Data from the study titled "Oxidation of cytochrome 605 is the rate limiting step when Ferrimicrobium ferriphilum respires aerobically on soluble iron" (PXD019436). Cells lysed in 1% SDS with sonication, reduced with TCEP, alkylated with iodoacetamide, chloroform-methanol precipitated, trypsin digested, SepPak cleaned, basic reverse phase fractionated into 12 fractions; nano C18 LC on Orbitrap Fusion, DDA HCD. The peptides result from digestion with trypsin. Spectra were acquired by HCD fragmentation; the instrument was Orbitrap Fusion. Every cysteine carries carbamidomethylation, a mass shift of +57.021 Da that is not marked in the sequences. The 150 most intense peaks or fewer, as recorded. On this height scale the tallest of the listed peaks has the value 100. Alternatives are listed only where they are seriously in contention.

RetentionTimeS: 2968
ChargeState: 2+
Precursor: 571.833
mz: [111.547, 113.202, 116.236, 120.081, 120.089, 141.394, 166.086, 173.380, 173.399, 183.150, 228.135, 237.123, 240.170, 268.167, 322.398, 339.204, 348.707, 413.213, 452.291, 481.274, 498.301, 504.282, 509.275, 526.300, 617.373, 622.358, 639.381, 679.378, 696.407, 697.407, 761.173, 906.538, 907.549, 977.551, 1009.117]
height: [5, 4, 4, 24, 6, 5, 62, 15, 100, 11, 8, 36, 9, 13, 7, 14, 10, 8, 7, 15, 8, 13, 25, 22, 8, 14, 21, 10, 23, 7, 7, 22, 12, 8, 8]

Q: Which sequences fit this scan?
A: LGGANIIGPIAF (confidence 99%)

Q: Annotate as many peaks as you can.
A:
ion	m/z
y1	166.086
y2	237.123
y5	504.282
y6	617.373
b3	228.135
b5	413.213
b6	526.300
b7	639.381
b8	696.407
b10	906.538
b6-NH3	509.275
b7-NH3	622.358
b8-NH3	679.378
a6	498.301
int. IGP	268.167
int. GPIA	339.204
imm(F)	120.081
b8 iso1	697.407
b10 iso1	907.549

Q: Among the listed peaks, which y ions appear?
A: y1, y2, y5 and y6.

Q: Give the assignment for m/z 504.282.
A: m/z 504.282 represents y5, namely the last 5 residues (GPIAF), charge 1+.

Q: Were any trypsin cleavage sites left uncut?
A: No missed cleavages.